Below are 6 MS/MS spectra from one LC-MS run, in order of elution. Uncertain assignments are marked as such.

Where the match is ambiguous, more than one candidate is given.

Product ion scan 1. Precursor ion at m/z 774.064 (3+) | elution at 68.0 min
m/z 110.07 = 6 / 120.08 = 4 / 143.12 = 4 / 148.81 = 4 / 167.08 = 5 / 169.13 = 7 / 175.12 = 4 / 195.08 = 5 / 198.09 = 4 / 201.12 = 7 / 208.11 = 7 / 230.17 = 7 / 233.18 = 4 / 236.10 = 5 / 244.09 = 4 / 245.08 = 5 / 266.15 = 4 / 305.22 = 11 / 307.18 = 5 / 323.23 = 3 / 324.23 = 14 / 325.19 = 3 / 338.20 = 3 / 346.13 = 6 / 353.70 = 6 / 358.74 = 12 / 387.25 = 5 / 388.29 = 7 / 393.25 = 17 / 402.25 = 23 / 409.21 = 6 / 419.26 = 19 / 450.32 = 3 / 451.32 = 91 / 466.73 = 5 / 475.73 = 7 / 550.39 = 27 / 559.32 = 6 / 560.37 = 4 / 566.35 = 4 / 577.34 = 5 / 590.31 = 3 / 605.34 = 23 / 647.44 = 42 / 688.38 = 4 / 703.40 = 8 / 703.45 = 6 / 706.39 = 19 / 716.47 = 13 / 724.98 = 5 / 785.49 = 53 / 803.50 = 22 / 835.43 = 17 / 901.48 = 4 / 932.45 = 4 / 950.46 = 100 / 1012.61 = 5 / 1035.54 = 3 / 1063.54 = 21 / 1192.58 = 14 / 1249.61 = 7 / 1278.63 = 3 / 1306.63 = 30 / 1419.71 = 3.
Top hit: [TMTpro]-NWTEDIEGGISS[Phospho]PVK[TMTpro] (confidence 0.99)
Assignments:
m/z 110.07 = 6 [unknown] / 120.08 = 4 [unknown] / 143.12 = 4 [unknown] / 148.81 = 4 [unknown] / 167.08 = 5 [unknown] / 169.13 = 7 [unknown] / 175.12 = 4 [unknown] / 195.08 = 5 [unknown] / 198.09 = 4 [unknown] / 201.12 = 7 [int IS] / 208.11 = 7 [unknown] / 230.17 = 7 [unknown] / 233.18 = 4 [unknown] / 236.10 = 5 [unknown] / 244.09 = 4 [int EGG] / 245.08 = 5 [int ED] / 266.15 = 4 [unknown] / 305.22 = 11 [intact tag] / 307.18 = 5 [unknown] / 323.23 = 3 [unknown] / 324.23 = 14 [y3++] / 325.19 = 3 [unknown] / 338.20 = 3 [unknown] / 346.13 = 6 [int TED] / 353.70 = 6 [unknown] / 358.74 = 12 [y4-H3PO4++] / 387.25 = 5 [unknown] / 388.29 = 7 [unknown] / 393.25 = 17 [unknown] / 402.25 = 23 [y5-H3PO4++] / 409.21 = 6 [unknown] / 419.26 = 19 [b1] / 450.32 = 3 [unknown] / 451.32 = 91 [y1] / 466.73 = 5 [unknown] / 475.73 = 7 [unknown] / 550.39 = 27 [y2] / 559.32 = 6 [unknown] / 560.37 = 4 [unknown] / 566.35 = 4 [unknown] / 577.34 = 5 [a2] / 590.31 = 3 [unknown] / 605.34 = 23 [b2] / 647.44 = 42 [y3] / 688.38 = 4 [b3-H2O] / 703.40 = 8 [unknown] / 703.45 = 6 [unknown] / 706.39 = 19 [b3] / 716.47 = 13 [y4-H3PO4] / 724.98 = 5 [unknown] / 785.49 = 53 [unknown] / 803.50 = 22 [y5-H3PO4] / 835.43 = 17 [b4] / 901.48 = 4 [y5] / 932.45 = 4 [b5-H2O] / 950.46 = 100 [b5] / 1012.61 = 5 [unknown] / 1035.54 = 3 [a6] / 1063.54 = 21 [b6] / 1192.58 = 14 [b7] / 1249.61 = 7 [b8] / 1278.63 = 3 [a9] / 1306.63 = 30 [b9] / 1419.71 = 3 [b10].

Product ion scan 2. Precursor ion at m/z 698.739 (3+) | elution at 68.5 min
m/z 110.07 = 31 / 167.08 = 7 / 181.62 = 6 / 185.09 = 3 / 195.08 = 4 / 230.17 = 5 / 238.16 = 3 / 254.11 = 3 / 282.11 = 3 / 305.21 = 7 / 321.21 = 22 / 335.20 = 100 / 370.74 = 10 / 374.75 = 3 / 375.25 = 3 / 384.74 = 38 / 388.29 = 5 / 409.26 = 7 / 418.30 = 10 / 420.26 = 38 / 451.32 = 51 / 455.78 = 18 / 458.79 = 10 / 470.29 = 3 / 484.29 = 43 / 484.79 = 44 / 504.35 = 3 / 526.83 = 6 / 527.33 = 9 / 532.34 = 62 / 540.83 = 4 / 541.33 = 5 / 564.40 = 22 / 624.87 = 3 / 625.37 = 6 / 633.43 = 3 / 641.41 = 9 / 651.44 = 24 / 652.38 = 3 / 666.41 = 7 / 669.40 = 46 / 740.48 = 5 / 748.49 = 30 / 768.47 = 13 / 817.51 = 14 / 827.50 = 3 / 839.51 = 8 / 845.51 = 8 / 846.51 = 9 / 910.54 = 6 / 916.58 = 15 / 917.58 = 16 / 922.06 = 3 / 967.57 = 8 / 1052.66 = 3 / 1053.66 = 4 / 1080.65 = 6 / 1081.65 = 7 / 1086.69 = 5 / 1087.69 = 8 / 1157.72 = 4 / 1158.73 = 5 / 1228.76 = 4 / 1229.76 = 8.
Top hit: [TMTpro]-LNHVAAGLVS[Phospho]PSLK[TMTpro] (confidence 0.99)
Assignments:
m/z 110.07 = 31 [imm(H)] / 167.08 = 7 [int PS-H2O] / 181.62 = 6 [unknown] / 185.09 = 3 [int PS] / 195.08 = 4 [unknown] / 230.17 = 5 [unknown] / 238.16 = 3 [unknown] / 254.11 = 3 [unknown] / 282.11 = 3 [unknown] / 305.21 = 7 [intact tag] / 321.21 = 22 [unknown] / 335.20 = 100 [b3++] / 370.74 = 10 [unknown] / 374.75 = 3 [y4++] / 375.25 = 3 [unknown] / 384.74 = 38 [b4++] / 388.29 = 5 [unknown] / 409.26 = 7 [y5-H3PO4++] / 418.30 = 10 [b1] / 420.26 = 38 [b5++] / 451.32 = 51 [y1] / 455.78 = 18 [b6++] / 458.79 = 10 [y6-H3PO4++] / 470.29 = 3 [unknown] / 484.29 = 43 [b7++] / 484.79 = 44 [b7++ M+1] / 504.35 = 3 [a2] / 526.83 = 6 [unknown] / 527.33 = 9 [unknown] / 532.34 = 62 [b2] / 540.83 = 4 [b8++] / 541.33 = 5 [b8++ M+1] / 564.40 = 22 [y2] / 624.87 = 3 [b10-H3PO4++] / 625.37 = 6 [unknown] / 633.43 = 3 [y3-H2O] / 641.41 = 9 [a3] / 651.44 = 24 [y3] / 652.38 = 3 [b3-NH3] / 666.41 = 7 [unknown] / 669.40 = 46 [b3] / 740.48 = 5 [a4] / 748.49 = 30 [y4] / 768.47 = 13 [b4] / 817.51 = 14 [y5-H3PO4] / 827.50 = 3 [unknown] / 839.51 = 8 [b5] / 845.51 = 8 [unknown] / 846.51 = 9 [unknown] / 910.54 = 6 [b6] / 916.58 = 15 [y6-H3PO4] / 917.58 = 16 [y6-H3PO4 M+1] / 922.06 = 3 [unknown] / 967.57 = 8 [b7] / 1052.66 = 3 [a8] / 1053.66 = 4 [a8 M+1] / 1080.65 = 6 [b8] / 1081.65 = 7 [b8 M+1] / 1086.69 = 5 [y8-H3PO4] / 1087.69 = 8 [unknown] / 1157.72 = 4 [y9-H3PO4] / 1158.73 = 5 [y9-H3PO4 M+1] / 1228.76 = 4 [y10-H3PO4] / 1229.76 = 8 [unknown].

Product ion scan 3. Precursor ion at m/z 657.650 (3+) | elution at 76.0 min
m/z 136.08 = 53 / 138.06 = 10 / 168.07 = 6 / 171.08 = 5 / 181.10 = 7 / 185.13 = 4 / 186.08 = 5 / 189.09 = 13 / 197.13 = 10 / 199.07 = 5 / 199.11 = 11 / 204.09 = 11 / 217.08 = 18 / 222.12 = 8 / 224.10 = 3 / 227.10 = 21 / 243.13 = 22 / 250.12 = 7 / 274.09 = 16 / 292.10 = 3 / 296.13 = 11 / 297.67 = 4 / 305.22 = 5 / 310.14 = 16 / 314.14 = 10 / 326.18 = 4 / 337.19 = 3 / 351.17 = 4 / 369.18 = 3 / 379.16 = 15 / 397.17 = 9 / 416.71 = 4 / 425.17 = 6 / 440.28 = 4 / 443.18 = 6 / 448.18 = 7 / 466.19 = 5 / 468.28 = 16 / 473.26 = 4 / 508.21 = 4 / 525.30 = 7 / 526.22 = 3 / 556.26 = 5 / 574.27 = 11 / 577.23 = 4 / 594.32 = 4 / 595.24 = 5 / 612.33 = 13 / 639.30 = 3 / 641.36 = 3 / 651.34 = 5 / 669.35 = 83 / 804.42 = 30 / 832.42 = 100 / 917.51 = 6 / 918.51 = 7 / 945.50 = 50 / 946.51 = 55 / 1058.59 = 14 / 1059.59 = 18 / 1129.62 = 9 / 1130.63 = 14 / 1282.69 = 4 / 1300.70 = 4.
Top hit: [TMTpro]-YGSGYLLAST[Phospho]PESEL (confidence 0.65); [TMTpro]-YGSGYLLAS[Phospho]TPESEL (confidence 0.30)
Assignments under the best match:
m/z 136.08 = 53 [imm(Y)] / 138.06 = 10 [unknown] / 168.07 = 6 [unknown] / 171.08 = 5 [unknown] / 181.10 = 7 [unknown] / 185.13 = 4 [int LA] / 186.08 = 5 [unknown] / 189.09 = 13 [int ES-CO] / 197.13 = 10 [unknown] / 199.07 = 5 [int ES-H2O] / 199.11 = 11 [int PE-CO] / 204.09 = 11 [unknown] / 217.08 = 18 [int ES] / 222.12 = 8 [unknown] / 224.10 = 3 [unknown] / 227.10 = 21 [int PE] / 243.13 = 22 [y2-H2O] / 250.12 = 7 [unknown] / 274.09 = 16 [unknown] / 292.10 = 3 [unknown] / 296.13 = 11 [int PES-H2O] / 297.67 = 4 [unknown] / 305.22 = 5 [intact tag] / 310.14 = 16 [unknown] / 314.14 = 10 [int PES] / 326.18 = 4 [unknown] / 337.19 = 3 [unknown] / 351.17 = 4 [unknown] / 369.18 = 3 [unknown] / 379.16 = 15 [unknown] / 397.17 = 9 [unknown] / 416.71 = 4 [unknown] / 425.17 = 6 [unknown] / 440.28 = 4 [a1] / 443.18 = 6 [int PESE] / 448.18 = 7 [unknown] / 466.19 = 5 [unknown] / 468.28 = 16 [b1] / 473.26 = 4 [unknown] / 508.21 = 4 [unknown] / 525.30 = 7 [b2] / 526.22 = 3 [unknown] / 556.26 = 5 [y5-H2O] / 574.27 = 11 [y5] / 577.23 = 4 [unknown] / 594.32 = 4 [b3-H2O] / 595.24 = 5 [unknown] / 612.33 = 13 [b3] / 639.30 = 3 [unknown] / 641.36 = 3 [a4] / 651.34 = 5 [b4-H2O] / 669.35 = 83 [b4] / 804.42 = 30 [a5] / 832.42 = 100 [b5] / 917.51 = 6 [a6] / 918.51 = 7 [a6 M+1] / 945.50 = 50 [b6] / 946.51 = 55 [b6 M+1] / 1058.59 = 14 [b7] / 1059.59 = 18 [b7 M+1] / 1129.62 = 9 [b8] / 1130.63 = 14 [unknown] / 1282.69 = 4 [unknown] / 1300.70 = 4 [unknown].

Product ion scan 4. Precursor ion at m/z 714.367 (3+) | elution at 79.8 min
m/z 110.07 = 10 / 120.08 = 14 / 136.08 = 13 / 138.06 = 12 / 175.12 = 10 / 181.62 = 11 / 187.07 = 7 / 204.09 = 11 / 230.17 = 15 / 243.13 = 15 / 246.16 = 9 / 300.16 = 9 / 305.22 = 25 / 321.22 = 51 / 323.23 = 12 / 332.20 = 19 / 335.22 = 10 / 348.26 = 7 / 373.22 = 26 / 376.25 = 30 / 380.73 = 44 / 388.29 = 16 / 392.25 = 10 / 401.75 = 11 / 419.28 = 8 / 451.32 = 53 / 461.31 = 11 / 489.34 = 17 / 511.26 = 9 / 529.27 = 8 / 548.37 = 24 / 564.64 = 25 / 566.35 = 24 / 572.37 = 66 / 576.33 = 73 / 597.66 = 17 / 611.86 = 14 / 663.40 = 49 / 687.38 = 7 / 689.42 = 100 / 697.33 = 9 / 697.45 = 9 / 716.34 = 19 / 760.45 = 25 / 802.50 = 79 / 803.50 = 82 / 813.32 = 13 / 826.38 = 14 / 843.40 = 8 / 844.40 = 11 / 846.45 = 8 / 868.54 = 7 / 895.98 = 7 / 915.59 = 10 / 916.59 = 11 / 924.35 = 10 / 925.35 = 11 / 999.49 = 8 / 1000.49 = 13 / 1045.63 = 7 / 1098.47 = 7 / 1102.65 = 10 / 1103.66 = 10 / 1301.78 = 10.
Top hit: [TMTpro]-GVDLLLEGVQGESS[Phospho]PTR (confidence 0.75); [TMTpro]-GVDLLLEGVQGES[Phospho]SPTR (confidence 0.25)
Assignments under the best match:
m/z 110.07 = 10 [unknown] / 120.08 = 14 [unknown] / 136.08 = 13 [unknown] / 138.06 = 12 [unknown] / 175.12 = 10 [y1] / 181.62 = 11 [unknown] / 187.07 = 7 [unknown] / 204.09 = 11 [unknown] / 230.17 = 15 [unknown] / 243.13 = 15 [unknown] / 246.16 = 9 [unknown] / 300.16 = 9 [int LEG] / 305.22 = 25 [intact tag] / 321.22 = 51 [unknown] / 323.23 = 12 [unknown] / 332.20 = 19 [unknown] / 335.22 = 10 [unknown] / 348.26 = 7 [unknown] / 373.22 = 26 [y3] / 376.25 = 30 [unknown] / 380.73 = 44 [unknown] / 388.29 = 16 [unknown] / 392.25 = 10 [unknown] / 401.75 = 11 [unknown] / 419.28 = 8 [unknown] / 451.32 = 53 [unknown] / 461.31 = 11 [b2] / 489.34 = 17 [unknown] / 511.26 = 9 [unknown] / 529.27 = 8 [y5-H3PO4] / 548.37 = 24 [unknown] / 564.64 = 25 [unknown] / 566.35 = 24 [unknown] / 572.37 = 66 [unknown] / 576.33 = 73 [b3] / 597.66 = 17 [unknown] / 611.86 = 14 [unknown] / 663.40 = 49 [unknown] / 687.38 = 7 [unknown] / 689.42 = 100 [b4] / 697.33 = 9 [unknown] / 697.45 = 9 [unknown] / 716.34 = 19 [unknown] / 760.45 = 25 [unknown] / 802.50 = 79 [b5] / 803.50 = 82 [b5 M+1] / 813.32 = 13 [y7] / 826.38 = 14 [unknown] / 843.40 = 8 [y8-H3PO4] / 844.40 = 11 [unknown] / 846.45 = 8 [unknown] / 868.54 = 7 [unknown] / 895.98 = 7 [unknown] / 915.59 = 10 [b6] / 916.59 = 11 [b6 M+1] / 924.35 = 10 [y8-NH3] / 925.35 = 11 [y8-NH3 M+1] / 999.49 = 8 [y10-H3PO4] / 1000.49 = 13 [unknown] / 1045.63 = 7 [unknown] / 1098.47 = 7 [unknown] / 1102.65 = 10 [unknown] / 1103.66 = 10 [unknown] / 1301.78 = 10 [unknown].

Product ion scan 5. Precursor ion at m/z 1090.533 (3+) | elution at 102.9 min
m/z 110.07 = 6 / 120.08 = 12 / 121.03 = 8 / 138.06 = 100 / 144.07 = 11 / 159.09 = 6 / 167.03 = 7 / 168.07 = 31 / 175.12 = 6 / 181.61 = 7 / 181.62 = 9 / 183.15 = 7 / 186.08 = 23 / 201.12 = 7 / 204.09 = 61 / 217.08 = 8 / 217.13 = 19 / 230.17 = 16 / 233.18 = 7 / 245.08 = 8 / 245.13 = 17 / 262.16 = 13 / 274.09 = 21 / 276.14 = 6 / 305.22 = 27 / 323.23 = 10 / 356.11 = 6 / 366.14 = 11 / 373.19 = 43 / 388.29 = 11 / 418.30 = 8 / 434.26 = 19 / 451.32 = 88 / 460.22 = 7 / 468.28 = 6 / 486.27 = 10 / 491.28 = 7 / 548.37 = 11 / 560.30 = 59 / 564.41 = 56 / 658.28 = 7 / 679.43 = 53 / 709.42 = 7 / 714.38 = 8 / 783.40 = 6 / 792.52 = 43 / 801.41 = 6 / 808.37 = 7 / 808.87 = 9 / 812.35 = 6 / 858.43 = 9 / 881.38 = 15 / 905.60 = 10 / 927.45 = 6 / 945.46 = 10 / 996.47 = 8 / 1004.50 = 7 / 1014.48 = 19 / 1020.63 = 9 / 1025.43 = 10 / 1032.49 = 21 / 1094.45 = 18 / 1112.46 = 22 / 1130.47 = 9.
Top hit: [TMTpro]-EGS[Phospho]PGSGSSPFQLMASSEEDIIDLK[TMTpro] (confidence 0.99)
Assignments:
m/z 110.07 = 6 [unknown] / 120.08 = 12 [imm(F)] / 121.03 = 8 [unknown] / 138.06 = 100 [unknown] / 144.07 = 11 [unknown] / 159.09 = 6 [unknown] / 167.03 = 7 [unknown] / 168.07 = 31 [unknown] / 175.12 = 6 [unknown] / 181.61 = 7 [unknown] / 181.62 = 9 [unknown] / 183.15 = 7 [unknown] / 186.08 = 23 [unknown] / 201.12 = 7 [unknown] / 204.09 = 61 [unknown] / 217.08 = 8 [int SE] / 217.13 = 19 [int PF-CO] / 230.17 = 16 [unknown] / 233.18 = 7 [unknown] / 245.08 = 8 [int ED] / 245.13 = 17 [int PF] / 262.16 = 13 [unknown] / 274.09 = 21 [unknown] / 276.14 = 6 [int FQ] / 305.22 = 27 [intact tag] / 323.23 = 10 [unknown] / 356.11 = 6 [unknown] / 366.14 = 11 [unknown] / 373.19 = 43 [int PFQ] / 388.29 = 11 [unknown] / 418.30 = 8 [unknown] / 434.26 = 19 [b1] / 451.32 = 88 [y1] / 460.22 = 7 [int SPFQ] / 468.28 = 6 [unknown] / 486.27 = 10 [int PFQL] / 491.28 = 7 [b2] / 548.37 = 11 [unknown] / 560.30 = 59 [b3-H3PO4] / 564.41 = 56 [y2] / 658.28 = 7 [b3] / 679.43 = 53 [y3] / 709.42 = 7 [unknown] / 714.38 = 8 [b5-H3PO4] / 783.40 = 6 [unknown] / 792.52 = 43 [y4] / 801.41 = 6 [b6-H3PO4] / 808.37 = 7 [unknown] / 808.87 = 9 [unknown] / 812.35 = 6 [b5] / 858.43 = 9 [b7-H3PO4] / 881.38 = 15 [b6-H2O] / 905.60 = 10 [y5] / 927.45 = 6 [unknown] / 945.46 = 10 [b8-H3PO4] / 996.47 = 8 [unknown] / 1004.50 = 7 [unknown] / 1014.48 = 19 [unknown] / 1020.63 = 9 [y6] / 1025.43 = 10 [b8-H2O] / 1032.49 = 21 [b9-H3PO4] / 1094.45 = 18 [unknown] / 1112.46 = 22 [b9-H2O] / 1130.47 = 9 [b9].

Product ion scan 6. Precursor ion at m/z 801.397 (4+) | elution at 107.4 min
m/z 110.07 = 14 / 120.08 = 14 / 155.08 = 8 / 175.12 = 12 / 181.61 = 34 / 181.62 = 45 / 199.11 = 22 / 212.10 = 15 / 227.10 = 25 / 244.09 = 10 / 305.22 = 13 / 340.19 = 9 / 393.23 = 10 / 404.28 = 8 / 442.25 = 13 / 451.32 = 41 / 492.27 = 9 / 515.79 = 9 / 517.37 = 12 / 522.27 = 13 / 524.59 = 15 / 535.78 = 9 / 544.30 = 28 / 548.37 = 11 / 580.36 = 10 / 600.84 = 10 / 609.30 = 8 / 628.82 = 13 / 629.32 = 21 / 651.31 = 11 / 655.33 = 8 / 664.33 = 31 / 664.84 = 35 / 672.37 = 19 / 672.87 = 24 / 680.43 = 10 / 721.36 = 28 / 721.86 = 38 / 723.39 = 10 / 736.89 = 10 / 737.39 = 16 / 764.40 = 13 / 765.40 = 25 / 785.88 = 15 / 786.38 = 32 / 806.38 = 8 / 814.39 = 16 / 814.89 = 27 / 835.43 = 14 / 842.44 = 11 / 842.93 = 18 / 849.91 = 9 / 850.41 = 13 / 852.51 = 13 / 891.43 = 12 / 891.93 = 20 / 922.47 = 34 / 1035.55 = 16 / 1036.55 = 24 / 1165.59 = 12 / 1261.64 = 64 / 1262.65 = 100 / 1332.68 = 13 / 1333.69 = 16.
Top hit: [TMTpro]-RLS[Phospho]LESEGANEGATAAPELSALEEAFR (confidence 0.85); [TMTpro]-RLSLES[Phospho]EGANEGATAAPELSALEEAFR (confidence 0.10)
Assignments under the best match:
m/z 110.07 = 14 [unknown] / 120.08 = 14 [imm(F)] / 155.08 = 8 [unknown] / 175.12 = 12 [y1] / 181.61 = 34 [unknown] / 181.62 = 45 [unknown] / 199.11 = 22 [unknown] / 212.10 = 15 [unknown] / 227.10 = 25 [unknown] / 244.09 = 10 [unknown] / 305.22 = 13 [intact tag] / 340.19 = 9 [int PEL] / 393.23 = 10 [y3] / 404.28 = 8 [unknown] / 442.25 = 13 [unknown] / 451.32 = 41 [unknown] / 492.27 = 9 [b5++] / 515.79 = 9 [unknown] / 517.37 = 12 [unknown] / 522.27 = 13 [y4] / 524.59 = 15 [unknown] / 535.78 = 9 [b6++] / 544.30 = 28 [unknown] / 548.37 = 11 [unknown] / 580.36 = 10 [unknown] / 600.84 = 10 [unknown] / 609.30 = 8 [unknown] / 628.82 = 13 [b8++] / 629.32 = 21 [unknown] / 651.31 = 11 [y5] / 655.33 = 8 [b9-H2O++] / 664.33 = 31 [b9++] / 664.84 = 35 [b9++ M+1] / 672.37 = 19 [b10-H3PO4++] / 672.87 = 24 [b10-H3PO4++ M+1] / 680.43 = 10 [unknown] / 721.36 = 28 [b10++] / 721.86 = 38 [b10++ M+1] / 723.39 = 10 [b3-H2O] / 736.89 = 10 [b11-H3PO4++] / 737.39 = 16 [b11-H3PO4++ M+1] / 764.40 = 13 [y6] / 765.40 = 25 [b12-H3PO4++] / 785.88 = 15 [b11++] / 786.38 = 32 [unknown] / 806.38 = 8 [unknown] / 814.39 = 16 [b12++] / 814.89 = 27 [b12++ M+1] / 835.43 = 14 [y7] / 842.44 = 11 [unknown] / 842.93 = 18 [unknown] / 849.91 = 9 [b13++] / 850.41 = 13 [b13++ M+1] / 852.51 = 13 [unknown] / 891.43 = 12 [b14-H2O++] / 891.93 = 20 [b14-NH3++] / 922.47 = 34 [y8] / 1035.55 = 16 [y9] / 1036.55 = 24 [unknown] / 1165.59 = 12 [unknown] / 1261.64 = 64 [y11] / 1262.65 = 100 [unknown] / 1332.68 = 13 [y12] / 1333.69 = 16 [y12 M+1].

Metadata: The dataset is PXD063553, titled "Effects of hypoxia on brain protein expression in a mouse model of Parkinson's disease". The sample was prepared from Mus musculus. The sample: strain: C57BL/6J; material: substantia nigra; extract: phosphopeptide enrichment (Fe-NTA); method: TMTpro multiplex, Orbitrap LC-MS/MS; mixed conditions: alpha-synuclein monomer or preformed fibril injection, normoxia (21% oxygen) or hypoxia (11% oxygen). Enzyme used for proteolysis: trypsin. The peptide ions were fragmented by HCD.